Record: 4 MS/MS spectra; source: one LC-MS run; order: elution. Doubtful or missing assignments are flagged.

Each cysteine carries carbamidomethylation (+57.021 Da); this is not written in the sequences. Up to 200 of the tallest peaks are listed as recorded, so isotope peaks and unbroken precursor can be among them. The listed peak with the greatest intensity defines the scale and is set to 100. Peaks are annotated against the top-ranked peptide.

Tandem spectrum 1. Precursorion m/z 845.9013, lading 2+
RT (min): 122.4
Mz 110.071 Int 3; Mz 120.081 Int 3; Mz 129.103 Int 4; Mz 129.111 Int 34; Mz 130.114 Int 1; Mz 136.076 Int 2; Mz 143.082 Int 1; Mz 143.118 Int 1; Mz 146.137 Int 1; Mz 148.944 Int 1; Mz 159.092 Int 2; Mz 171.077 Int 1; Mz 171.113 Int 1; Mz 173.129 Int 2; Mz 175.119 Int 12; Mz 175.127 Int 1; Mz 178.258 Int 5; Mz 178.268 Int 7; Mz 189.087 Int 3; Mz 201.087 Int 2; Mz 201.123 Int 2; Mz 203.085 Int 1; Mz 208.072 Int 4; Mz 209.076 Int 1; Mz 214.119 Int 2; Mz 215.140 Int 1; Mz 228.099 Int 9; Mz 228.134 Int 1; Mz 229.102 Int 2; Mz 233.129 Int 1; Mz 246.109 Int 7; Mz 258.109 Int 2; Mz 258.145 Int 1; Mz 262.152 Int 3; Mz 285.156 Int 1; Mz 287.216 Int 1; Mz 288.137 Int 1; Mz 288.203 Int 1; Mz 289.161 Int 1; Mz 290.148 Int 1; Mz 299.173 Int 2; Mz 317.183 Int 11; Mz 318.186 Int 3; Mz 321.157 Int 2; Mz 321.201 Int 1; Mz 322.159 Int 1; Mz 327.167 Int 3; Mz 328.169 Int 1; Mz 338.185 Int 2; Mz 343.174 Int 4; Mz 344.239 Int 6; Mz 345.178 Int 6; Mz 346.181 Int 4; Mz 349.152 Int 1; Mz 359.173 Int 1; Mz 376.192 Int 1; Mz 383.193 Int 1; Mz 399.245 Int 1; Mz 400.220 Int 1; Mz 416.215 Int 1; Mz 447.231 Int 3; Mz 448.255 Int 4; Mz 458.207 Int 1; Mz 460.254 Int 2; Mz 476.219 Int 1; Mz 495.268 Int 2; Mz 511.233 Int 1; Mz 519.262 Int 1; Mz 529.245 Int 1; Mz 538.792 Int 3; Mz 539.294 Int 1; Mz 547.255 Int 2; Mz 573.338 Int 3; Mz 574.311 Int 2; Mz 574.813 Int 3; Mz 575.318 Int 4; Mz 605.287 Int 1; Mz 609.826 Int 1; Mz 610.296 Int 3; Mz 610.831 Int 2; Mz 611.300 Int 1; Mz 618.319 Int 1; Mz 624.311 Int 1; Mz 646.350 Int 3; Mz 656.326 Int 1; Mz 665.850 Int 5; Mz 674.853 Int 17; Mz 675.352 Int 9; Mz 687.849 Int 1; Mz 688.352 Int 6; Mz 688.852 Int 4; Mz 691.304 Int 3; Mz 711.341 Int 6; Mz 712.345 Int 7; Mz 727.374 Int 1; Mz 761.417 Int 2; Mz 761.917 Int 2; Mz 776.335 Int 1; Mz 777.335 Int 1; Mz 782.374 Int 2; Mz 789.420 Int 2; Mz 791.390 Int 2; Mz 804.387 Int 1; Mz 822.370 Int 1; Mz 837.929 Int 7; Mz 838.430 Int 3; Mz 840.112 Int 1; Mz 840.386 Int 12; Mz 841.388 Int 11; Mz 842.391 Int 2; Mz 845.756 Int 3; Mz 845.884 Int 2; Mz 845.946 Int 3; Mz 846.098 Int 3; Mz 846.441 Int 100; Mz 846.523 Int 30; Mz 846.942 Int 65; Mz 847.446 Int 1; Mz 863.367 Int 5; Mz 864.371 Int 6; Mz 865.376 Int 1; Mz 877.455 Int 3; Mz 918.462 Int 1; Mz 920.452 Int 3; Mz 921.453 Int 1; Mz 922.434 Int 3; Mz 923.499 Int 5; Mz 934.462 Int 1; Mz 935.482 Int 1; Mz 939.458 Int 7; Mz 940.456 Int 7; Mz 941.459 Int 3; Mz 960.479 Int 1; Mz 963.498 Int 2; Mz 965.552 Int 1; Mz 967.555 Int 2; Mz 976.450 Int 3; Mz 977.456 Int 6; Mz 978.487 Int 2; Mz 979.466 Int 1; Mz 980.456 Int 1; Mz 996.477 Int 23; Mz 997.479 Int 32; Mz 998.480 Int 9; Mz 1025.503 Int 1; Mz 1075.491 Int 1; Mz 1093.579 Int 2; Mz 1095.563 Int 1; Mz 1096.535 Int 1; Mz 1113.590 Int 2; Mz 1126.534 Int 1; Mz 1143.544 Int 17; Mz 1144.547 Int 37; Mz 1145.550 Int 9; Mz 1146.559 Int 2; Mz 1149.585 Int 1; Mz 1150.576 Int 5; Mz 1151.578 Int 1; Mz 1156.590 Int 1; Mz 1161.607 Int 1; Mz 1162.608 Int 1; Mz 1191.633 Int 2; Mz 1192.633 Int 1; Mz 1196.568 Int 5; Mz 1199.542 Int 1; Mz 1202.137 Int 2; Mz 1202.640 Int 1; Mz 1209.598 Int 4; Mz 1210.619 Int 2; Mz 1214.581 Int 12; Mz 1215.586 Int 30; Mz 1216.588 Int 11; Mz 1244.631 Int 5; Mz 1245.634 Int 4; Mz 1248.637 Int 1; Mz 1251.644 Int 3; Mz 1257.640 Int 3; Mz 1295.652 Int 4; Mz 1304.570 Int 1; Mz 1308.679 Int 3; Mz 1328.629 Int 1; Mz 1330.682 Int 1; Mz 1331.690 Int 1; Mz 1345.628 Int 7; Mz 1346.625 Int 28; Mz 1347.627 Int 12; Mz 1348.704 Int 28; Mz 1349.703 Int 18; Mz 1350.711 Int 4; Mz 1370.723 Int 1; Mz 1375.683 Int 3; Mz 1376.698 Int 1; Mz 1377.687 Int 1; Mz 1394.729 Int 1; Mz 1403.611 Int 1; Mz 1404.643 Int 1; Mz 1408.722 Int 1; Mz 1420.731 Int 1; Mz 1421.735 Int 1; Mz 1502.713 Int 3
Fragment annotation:
y1: 175.119
y2: 262.152
y3: 376.192
y4: 447.231
y5: 610.296
y6: 711.341
y7: 840.386
y8: 939.458
y9: 996.477
y10: 1143.544
y11: 1214.581
y12: 1345.628
b2: 189.087
b3: 246.109
b4: 345.178
b5: 476.219
b6: 547.255
b10: 979.466
y7-H2O: 822.370
y8-NH3: 922.434
y11-H2O: 1196.568
b2-H2O: 171.077
b3-H2O: 228.099
b4-H2O: 327.167
b5-H2O: 458.207
b6-H2O: 529.245
a4: 317.183
a6: 519.262
internal TGV: 258.145
internal GVM: 288.137
internal YAN: 349.152
internal GVMA: 359.173
immonium F: 120.081
immonium Y: 136.076
b3-H2O 13C: 229.102
a4 13C: 318.186
b4-H2O 13C: 328.169
y5 13C: 611.300
y6 13C: 712.345
y7 13C: 841.388
y7 13C2: 842.391
y8 13C: 940.456
y8 13C2: 941.459
y9 13C: 997.479
y9 13C2: 998.480
y10 13C: 1144.547
y10 13C2: 1145.550
y10 13C3: 1146.559
y11 13C: 1215.586
y11 13C2: 1216.588
y12 13C: 1346.625
y12 13C2: 1347.627
Peptide matches:
- STGVMAFGVETYANSR selected as M+1 (confidence 0.99)
Modified residues: none
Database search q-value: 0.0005
Measured neutral mass: 1689.788 Da (M+1 peak)
Residues whose order the peaks leave open: S1-T2

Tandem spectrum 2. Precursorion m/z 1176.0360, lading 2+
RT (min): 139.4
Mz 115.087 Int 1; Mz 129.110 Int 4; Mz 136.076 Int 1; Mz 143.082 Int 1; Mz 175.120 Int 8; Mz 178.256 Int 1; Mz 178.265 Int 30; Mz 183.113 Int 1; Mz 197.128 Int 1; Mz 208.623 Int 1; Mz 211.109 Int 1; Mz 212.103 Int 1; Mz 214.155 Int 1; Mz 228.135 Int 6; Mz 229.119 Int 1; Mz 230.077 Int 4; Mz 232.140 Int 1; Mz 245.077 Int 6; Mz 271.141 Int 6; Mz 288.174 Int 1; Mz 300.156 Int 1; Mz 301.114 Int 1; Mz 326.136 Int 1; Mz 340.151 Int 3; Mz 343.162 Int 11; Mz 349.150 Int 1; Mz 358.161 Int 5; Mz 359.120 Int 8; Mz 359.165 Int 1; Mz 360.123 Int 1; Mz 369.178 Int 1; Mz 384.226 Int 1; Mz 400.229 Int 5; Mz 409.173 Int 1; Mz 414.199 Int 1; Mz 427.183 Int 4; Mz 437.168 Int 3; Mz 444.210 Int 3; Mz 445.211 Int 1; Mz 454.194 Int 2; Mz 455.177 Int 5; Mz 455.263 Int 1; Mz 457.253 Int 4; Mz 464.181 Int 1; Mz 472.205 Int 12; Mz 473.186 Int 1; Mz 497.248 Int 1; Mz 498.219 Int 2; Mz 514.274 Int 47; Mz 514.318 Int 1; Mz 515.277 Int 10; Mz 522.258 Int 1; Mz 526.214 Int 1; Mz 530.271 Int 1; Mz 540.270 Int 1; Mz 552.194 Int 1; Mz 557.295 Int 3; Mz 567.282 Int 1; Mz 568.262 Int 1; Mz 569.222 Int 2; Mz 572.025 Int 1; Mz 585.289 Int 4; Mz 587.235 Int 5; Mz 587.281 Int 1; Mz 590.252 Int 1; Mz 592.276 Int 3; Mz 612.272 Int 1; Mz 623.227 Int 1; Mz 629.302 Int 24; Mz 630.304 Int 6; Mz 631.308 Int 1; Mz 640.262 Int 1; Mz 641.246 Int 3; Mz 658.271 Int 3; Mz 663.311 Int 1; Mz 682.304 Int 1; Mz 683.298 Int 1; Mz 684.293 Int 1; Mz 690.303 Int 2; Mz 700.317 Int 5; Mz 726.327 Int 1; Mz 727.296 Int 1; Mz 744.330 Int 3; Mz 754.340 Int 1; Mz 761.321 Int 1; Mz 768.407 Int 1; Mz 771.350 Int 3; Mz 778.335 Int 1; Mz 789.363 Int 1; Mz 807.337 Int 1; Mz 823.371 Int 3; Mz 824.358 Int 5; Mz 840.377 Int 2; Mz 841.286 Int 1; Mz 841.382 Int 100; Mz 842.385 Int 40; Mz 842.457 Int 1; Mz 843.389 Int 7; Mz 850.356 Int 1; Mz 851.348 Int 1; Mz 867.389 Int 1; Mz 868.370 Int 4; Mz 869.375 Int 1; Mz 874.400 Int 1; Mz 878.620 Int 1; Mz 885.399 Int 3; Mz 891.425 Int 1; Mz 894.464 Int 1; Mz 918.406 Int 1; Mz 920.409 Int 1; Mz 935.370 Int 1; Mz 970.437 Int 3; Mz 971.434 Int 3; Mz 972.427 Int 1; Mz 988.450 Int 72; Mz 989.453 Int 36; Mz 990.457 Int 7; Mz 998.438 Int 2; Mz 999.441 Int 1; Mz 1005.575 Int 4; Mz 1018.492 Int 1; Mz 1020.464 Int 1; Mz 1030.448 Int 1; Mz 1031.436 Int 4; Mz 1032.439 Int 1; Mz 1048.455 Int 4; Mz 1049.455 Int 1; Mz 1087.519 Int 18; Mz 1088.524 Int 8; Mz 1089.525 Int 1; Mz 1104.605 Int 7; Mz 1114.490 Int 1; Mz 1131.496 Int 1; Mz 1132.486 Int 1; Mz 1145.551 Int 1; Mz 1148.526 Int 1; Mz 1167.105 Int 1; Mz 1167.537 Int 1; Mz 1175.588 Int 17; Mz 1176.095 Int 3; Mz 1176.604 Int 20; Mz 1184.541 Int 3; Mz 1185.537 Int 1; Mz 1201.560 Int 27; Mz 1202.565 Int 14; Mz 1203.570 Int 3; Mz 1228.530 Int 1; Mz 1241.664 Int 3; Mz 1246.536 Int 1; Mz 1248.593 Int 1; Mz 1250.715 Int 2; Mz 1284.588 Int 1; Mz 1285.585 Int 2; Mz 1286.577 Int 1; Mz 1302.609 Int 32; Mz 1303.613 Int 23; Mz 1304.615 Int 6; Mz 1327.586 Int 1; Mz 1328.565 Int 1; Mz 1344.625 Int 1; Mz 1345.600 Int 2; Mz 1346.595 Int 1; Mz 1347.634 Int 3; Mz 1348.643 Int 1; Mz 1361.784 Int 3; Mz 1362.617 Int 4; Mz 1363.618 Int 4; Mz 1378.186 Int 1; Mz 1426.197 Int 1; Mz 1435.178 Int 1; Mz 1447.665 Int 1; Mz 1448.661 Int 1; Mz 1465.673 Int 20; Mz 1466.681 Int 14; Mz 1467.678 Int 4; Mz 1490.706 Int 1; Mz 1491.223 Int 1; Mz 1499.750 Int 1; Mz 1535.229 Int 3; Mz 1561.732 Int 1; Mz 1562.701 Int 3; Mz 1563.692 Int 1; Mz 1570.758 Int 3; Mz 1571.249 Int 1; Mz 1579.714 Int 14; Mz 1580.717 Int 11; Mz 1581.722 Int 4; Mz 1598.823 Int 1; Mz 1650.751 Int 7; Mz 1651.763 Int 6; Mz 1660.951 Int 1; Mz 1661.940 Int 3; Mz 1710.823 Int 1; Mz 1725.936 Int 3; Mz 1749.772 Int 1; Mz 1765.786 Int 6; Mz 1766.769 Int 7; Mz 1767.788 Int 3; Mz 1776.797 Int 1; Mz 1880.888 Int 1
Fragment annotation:
y1: 175.120
y3: 400.229
y4: 457.253
y5: 514.274
y6: 629.302
y7: 744.330
y8: 841.382
y9: 988.450
y10: 1087.519
y11: 1201.560
y12: 1302.609
y13: 1465.673
y14: 1579.714
y15: 1650.751
y16: 1765.786
b2: 228.135
b3: 343.162
b4: 472.205
b5: 585.289
b6: 700.317
b7: 771.350
b8: 885.399
b9: 1048.455
b12: 1362.617
y5-NH3: 497.248
y6-NH3: 612.272
y7-NH3: 727.296
y8-H2O: 823.371
y8-NH3: 824.358
y9-H2O: 970.437
y11-NH3: 1184.541
y11-H2O 2+: 592.276
y12-H2O: 1284.588
y12-NH3: 1285.585
y13-H2O: 1447.665
y14-NH3: 1562.701
b2-NH3: 211.109
b3-NH3: 326.136
b4-H2O: 454.194
b4-NH3: 455.177
b5-H2O: 567.282
b5-NH3: 568.262
b6-H2O: 682.304
b8-H2O: 867.389
b8-NH3: 868.370
b9-H2O: 1030.448
b9-NH3: 1031.436
b10-H2O: 1131.496
b10-NH3: 1132.486
b12-NH3: 1345.600
a4: 444.210
a5: 557.295
a9: 1020.464
internal GGP: 212.103
internal LD: 229.119
internal ND: 230.077
internal DE: 245.077
internal LDA: 300.156
internal DAN: 301.114
internal DEL-H2O: 340.151
internal ANY: 349.150
internal DEL: 358.161
internal NDE: 359.120
internal LDAN: 414.199
internal DANY: 464.181
internal DELD: 473.186
immonium Y: 136.076
internal DEL 13C: 359.165
internal NDE 13C: 360.123
a4 13C: 445.211
y5 13C: 515.277
y6 13C: 630.304
y6 13C2: 631.308
y8 13C: 842.385
y8 13C2: 843.389
b8-NH3 13C: 869.375
y9-H2O 13C: 971.434
y9 13C: 989.453
y9 13C2: 990.457
b9-NH3 13C: 1032.439
b9 13C: 1049.455
y10 13C: 1088.524
y10 13C2: 1089.525
y11-NH3 13C: 1185.537
y11 13C: 1202.565
y11 13C2: 1203.570
y12 13C: 1303.613
y12 13C2: 1304.615
b12-NH3 13C: 1346.595
b12 13C: 1363.618
y13-H2O 13C: 1448.661
y13 13C: 1466.681
y13 13C2: 1467.678
y14-NH3 13C: 1563.692
y14 13C: 1580.717
y14 13C2: 1581.722
y15 13C: 1651.763
Peptide matches:
- LNDELDANYTNVFPDDGGPQR selected as M+1 (confidence 0.99)
Modified residues: none
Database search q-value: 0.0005
Measured neutral mass: 2350.057 Da (M+1 peak)
Residues whose order the peaks leave open: L1-N2, P19-Q20

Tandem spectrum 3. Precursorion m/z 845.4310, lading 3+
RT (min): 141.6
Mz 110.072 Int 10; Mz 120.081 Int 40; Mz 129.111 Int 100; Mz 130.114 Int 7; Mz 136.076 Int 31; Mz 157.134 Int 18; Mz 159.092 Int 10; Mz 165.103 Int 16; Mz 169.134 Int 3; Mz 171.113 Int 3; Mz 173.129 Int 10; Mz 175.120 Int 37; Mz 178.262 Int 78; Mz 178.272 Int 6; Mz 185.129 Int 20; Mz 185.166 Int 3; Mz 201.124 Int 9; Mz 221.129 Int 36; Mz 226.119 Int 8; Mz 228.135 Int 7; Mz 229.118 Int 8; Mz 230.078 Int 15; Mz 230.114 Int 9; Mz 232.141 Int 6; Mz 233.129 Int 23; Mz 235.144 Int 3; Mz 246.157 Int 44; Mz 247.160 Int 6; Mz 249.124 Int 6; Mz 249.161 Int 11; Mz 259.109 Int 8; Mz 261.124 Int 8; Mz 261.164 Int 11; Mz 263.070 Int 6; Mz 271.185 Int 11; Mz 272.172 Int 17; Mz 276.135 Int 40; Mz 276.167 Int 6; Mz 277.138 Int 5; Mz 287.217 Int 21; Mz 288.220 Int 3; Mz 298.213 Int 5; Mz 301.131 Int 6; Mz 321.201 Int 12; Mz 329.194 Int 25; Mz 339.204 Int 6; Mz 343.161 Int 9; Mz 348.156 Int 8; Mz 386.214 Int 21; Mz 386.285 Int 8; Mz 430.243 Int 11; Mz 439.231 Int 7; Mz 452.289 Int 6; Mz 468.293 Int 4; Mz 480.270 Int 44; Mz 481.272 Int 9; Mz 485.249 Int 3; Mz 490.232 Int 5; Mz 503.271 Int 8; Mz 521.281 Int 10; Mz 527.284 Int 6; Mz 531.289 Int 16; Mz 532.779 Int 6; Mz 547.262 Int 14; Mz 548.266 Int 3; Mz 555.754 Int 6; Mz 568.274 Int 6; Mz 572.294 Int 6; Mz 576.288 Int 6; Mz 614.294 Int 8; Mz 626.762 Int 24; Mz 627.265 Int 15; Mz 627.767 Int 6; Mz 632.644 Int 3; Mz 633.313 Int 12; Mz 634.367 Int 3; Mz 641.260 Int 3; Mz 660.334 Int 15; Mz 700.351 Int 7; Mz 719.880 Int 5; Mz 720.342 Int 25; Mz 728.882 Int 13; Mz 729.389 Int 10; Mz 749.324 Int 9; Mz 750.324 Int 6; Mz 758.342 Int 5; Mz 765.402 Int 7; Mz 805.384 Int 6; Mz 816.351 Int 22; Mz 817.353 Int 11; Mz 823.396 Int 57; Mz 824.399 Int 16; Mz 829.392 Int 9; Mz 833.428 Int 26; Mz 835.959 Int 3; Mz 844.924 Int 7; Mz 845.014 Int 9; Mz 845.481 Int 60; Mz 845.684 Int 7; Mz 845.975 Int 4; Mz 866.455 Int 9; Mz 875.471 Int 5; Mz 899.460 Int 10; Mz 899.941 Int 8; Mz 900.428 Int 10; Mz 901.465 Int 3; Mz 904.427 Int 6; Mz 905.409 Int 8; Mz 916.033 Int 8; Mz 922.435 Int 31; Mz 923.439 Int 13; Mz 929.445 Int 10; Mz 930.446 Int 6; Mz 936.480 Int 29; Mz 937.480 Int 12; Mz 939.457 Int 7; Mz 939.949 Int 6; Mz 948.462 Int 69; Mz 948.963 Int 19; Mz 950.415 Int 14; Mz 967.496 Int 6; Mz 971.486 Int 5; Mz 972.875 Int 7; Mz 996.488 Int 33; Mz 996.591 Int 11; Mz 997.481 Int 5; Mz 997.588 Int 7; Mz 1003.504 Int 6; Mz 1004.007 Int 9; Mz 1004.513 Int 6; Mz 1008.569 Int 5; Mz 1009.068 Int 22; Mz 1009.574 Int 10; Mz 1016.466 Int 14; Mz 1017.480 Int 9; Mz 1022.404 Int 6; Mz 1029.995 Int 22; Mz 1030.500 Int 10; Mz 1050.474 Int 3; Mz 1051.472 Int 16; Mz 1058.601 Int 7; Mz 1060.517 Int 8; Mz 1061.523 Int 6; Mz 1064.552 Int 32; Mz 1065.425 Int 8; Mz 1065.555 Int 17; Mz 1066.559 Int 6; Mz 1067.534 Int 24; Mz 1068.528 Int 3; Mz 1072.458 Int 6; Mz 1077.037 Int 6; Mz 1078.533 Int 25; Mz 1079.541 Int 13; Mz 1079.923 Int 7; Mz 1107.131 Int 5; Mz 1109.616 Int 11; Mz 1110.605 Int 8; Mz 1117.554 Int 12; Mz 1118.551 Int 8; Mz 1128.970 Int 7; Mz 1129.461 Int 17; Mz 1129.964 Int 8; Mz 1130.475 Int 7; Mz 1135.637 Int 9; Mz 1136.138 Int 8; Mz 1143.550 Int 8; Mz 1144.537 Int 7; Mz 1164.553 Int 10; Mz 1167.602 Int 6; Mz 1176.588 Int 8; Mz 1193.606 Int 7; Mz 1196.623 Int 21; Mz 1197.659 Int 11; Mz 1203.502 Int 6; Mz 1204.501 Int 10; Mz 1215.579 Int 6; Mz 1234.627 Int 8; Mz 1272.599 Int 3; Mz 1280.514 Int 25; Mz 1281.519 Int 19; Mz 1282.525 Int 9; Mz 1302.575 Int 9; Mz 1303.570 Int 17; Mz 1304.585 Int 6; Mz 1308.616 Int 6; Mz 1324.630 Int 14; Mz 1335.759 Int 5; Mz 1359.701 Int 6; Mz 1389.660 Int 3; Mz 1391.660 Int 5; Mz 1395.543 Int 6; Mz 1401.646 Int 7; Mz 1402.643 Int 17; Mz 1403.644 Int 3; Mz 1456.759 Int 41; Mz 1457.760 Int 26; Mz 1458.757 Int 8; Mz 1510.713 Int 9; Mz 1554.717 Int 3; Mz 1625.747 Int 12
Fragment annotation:
y1: 175.120
y2: 246.157
y4: 480.270
y7: 765.402
y8: 866.455
y9: 967.496
y10: 1064.552
y10 2+: 532.779
y12: 1308.616
y14: 1554.717
y18 2+: 1003.504
b2: 185.129
b3: 298.213
b5: 527.284
y13-CH4SO: 1391.660
a2: 157.134
immonium H: 110.072
y2 13C: 247.160
y4 13C: 481.272
y18 2+ 13C: 1004.007
y18 2+ 13C2: 1004.513
y10 13C: 1065.555
y10 13C2: 1066.559
Peptide matches:
- ALINDPQLLVM(+15.99)DEPTTGLDPHAR selected as M+2 (confidence 0.50)
- ALIN(+0.98)DPQLLVM(+15.99)DEPTTGLDPHAR selected as M+1 (confidence 0.10)
- ALINDPQ(+0.98)LLVM(+15.99)DEPTTGLDPHAR selected as M+1 (confidence 0.05)
- none of these (confidence 0.35)
Measured neutral mass: 2533.271 Da (M+2 peak)

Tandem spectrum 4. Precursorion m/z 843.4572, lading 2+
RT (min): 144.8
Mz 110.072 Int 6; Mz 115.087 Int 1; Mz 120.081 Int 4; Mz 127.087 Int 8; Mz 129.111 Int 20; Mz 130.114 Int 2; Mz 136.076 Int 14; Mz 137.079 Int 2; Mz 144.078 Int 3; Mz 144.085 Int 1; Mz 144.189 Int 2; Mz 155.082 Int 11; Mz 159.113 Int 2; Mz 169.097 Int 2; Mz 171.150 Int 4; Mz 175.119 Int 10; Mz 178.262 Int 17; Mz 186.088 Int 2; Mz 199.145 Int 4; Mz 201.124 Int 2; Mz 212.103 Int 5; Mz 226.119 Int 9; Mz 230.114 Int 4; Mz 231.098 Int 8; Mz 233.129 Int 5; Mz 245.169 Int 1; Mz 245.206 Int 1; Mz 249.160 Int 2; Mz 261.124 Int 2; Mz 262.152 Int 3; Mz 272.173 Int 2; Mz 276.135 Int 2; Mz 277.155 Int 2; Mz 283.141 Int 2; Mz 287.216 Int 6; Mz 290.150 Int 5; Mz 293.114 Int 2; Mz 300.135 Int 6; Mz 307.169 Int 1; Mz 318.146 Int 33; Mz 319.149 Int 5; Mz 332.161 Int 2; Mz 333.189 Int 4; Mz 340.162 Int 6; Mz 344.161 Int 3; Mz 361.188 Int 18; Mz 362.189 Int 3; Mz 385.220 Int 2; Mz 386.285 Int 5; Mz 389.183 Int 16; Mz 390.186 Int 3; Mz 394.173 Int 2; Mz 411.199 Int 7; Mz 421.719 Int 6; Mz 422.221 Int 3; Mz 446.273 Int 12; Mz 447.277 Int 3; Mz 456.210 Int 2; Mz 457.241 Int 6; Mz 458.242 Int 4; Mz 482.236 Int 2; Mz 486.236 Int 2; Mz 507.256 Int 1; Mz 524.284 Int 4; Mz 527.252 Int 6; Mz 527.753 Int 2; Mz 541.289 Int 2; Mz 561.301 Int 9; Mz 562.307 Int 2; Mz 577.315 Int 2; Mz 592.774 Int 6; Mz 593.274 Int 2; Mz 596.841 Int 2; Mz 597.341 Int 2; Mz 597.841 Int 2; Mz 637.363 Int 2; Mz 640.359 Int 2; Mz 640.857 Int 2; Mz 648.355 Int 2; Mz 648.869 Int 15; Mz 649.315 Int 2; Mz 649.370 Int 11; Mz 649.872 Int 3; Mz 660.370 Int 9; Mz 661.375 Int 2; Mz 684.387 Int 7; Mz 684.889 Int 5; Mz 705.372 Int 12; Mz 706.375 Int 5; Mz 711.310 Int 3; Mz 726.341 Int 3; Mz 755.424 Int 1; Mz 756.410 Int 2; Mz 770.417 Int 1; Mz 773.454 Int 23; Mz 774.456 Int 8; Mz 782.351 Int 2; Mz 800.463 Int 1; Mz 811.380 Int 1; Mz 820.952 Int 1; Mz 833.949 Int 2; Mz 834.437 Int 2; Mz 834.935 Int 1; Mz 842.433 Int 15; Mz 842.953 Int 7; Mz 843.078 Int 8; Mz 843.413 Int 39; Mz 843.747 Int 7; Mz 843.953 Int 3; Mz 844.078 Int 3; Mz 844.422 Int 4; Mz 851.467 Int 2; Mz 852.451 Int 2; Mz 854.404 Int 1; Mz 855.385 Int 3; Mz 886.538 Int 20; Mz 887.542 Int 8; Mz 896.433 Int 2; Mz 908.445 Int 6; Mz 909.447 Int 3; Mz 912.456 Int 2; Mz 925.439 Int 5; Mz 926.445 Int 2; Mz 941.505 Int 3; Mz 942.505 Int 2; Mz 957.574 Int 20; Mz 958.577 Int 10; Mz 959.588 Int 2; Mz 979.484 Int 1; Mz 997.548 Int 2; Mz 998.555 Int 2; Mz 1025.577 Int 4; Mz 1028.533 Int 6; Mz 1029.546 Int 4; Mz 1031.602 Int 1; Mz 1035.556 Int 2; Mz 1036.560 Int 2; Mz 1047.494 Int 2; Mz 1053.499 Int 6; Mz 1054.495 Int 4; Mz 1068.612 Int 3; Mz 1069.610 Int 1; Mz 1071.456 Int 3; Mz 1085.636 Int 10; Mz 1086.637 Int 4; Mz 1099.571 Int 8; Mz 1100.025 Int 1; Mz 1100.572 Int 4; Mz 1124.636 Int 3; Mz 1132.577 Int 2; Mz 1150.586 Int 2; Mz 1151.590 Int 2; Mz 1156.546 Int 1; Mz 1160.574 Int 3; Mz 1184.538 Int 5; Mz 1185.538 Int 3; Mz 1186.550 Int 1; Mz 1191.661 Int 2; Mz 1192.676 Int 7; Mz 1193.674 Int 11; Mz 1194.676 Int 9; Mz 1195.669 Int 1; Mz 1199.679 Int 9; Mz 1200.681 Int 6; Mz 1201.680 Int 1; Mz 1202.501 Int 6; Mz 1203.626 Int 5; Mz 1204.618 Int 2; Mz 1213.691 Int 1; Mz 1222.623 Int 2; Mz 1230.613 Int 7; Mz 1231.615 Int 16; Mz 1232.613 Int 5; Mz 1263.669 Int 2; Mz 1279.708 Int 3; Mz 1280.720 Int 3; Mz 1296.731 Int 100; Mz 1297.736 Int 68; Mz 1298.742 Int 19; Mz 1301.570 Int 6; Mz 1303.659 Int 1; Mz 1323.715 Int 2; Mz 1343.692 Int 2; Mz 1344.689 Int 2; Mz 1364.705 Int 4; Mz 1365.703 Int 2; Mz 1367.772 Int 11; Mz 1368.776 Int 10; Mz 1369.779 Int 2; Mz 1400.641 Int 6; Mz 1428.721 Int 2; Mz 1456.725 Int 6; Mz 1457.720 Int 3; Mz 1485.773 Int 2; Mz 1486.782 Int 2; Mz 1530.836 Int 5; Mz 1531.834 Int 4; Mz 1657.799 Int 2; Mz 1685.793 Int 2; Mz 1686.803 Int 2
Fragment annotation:
y1: 175.119
y2: 262.152
y3: 333.189
y4: 446.273
y5: 561.301
y6: 660.370
y7: 773.454
y8: 886.538
y9: 957.574
y10: 1085.636
y11: 1199.679
y12: 1296.731
y12 2+: 648.869
y13: 1367.772
y13 2+: 684.387
y14: 1530.836
b2: 155.082
b3: 318.146
b4: 389.183
b5: 486.236
b9: 912.456
y10-NH3: 1068.612
y12-NH3: 1279.708
y12-NH3 2+: 640.359
b3-H2O: 300.135
b7-NH3: 711.310
b8-NH3: 782.351
b12-NH3: 1222.623
a2: 127.087
a3: 290.150
a4: 361.188
a5: 458.242
parent-H2O 2+: 833.949
parent-NH3 2+: 834.437
parent 2+: 842.953
internal AP: 169.097
internal PN: 212.103
internal PY-CO: 233.129
internal PY: 261.124
internal APN: 283.141
internal PYA: 332.161
internal PNQ: 340.162
internal APNQ: 411.199
internal PNQAI: 524.284
immonium Y: 136.076
immonium Y 13C: 137.079
b3 13C: 319.149
a4 13C: 362.189
b4 13C: 390.186
y4 13C: 447.277
y5 13C: 562.307
y12-NH3 2+ 13C: 640.857
y12 2+ 13C: 649.370
y12 2+ 13C2: 649.872
y6 13C: 661.375
y13 2+ 13C: 684.889
y7 13C: 774.456
parent-NH3 2+ 13C: 834.935
y8 13C: 887.542
y9 13C: 958.577
y9 13C2: 959.588
y10-NH3 13C: 1069.610
y10 13C: 1086.637
y11 13C: 1200.681
y11 13C2: 1201.680
y12-NH3 13C: 1280.720
y12 13C: 1297.736
y12 13C2: 1298.742
y13 13C: 1368.776
y13 13C2: 1369.779
y14 13C: 1531.834
Peptide matches:
- GPYAPNQAILVDLASR selected as M+1 (confidence 0.99)
Modified residues: none
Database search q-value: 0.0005
Measured neutral mass: 1684.900 Da (M+1 peak)
Residues whose order the peaks leave open: G1-P2

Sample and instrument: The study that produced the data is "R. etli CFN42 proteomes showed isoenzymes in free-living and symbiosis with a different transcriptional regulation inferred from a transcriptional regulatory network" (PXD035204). Organism(s): Rhizobium etli CFN 42. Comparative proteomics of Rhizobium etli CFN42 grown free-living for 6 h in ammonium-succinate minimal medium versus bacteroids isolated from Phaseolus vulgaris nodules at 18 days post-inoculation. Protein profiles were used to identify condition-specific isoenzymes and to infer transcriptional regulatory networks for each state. The sample: strain: CFN42; material: free-living cells; setting: free-living culture; time: 6 h growth; medium: minimal medium with ammonium chloride and succinate. Digest: trypsin. Fragment spectra were generated by HCD and measured on LTQ.